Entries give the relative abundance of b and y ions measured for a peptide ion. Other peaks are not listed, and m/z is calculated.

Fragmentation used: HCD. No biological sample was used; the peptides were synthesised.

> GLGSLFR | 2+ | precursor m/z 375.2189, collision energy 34
* 171.113; 6 "b2"
* 175.119; 100 "y1"
* 228.134; 17 "b3"
* 315.166; 12 "b4"
* 322.187; 32 "y2"
* 428.250; 3 "b5"
* 435.271; 50 "y3"
* 522.303; 9 "y4"

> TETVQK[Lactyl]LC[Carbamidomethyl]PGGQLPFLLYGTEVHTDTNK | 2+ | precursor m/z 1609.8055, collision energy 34
* 231.098; 72 "b2"
* 332.145; 100 "b3"
* 715.337; 92 "y6"
* 759.388; 71 "b6"
* 814.405; 75 "y7"
* 1101.517; 96 "y10"

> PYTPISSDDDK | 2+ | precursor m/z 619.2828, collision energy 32
* 147.113; 12 "y1"
* 261.123; 88 "b2"
* 262.140; 31 "y2"
* 333.632; 1 "y6^2"
* 362.171; 36 "b3"
* 377.167; 7 "y3"
* 390.175; 1 "y7^2"
* 438.701; 13 "y8^2"
* 459.224; 1 "b4"
* 489.225; 5 "y9^2"
* 492.194; 6 "y4"
* 570.756; 1 "y10^2"
* 572.308; 1 "b5"
* 579.226; 11 "y5"
* 666.258; 37 "y6"
* 746.372; 1 "b7"
* 779.342; 12 "y7"
* 876.395; 100 "y8"
* 976.426; 1 "b9"
* 977.442; 36 "y9"
* 1091.453; 1 "b10"
* 1140.505; 14 "y10"